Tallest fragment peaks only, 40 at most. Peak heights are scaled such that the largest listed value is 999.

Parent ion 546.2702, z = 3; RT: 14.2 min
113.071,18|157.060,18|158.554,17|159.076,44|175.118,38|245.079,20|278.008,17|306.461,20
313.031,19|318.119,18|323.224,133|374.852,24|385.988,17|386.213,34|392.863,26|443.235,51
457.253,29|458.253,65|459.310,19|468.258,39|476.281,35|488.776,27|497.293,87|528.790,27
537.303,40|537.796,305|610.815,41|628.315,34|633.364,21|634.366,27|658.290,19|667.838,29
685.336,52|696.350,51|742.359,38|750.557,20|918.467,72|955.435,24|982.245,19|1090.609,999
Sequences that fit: {"(tmtpro)-TGSGGGSSGGGGAGPGGR": "90%"}
Chemical formula: C57[13C]7H106N22[15N]2O26
Precursor error: +0.1 ppm
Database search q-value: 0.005
Residues the ladder does not order: T1-S8, G11-A13, P15-G17
Fragment ions: 175.118 -> y1, 386.213 -> y4, 443.235 -> y5, 628.315 -> y8, 685.336 -> y9, 742.359 -> y10, 955.435 -> y13-18

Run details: The sample derives from Mus musculus. Conditions of this sample: material: chondrocytes; extract: total protein (unenriched); fraction: 03. Cleaved with trypsin. The instrument used was Orbitrap Fusion Lumos.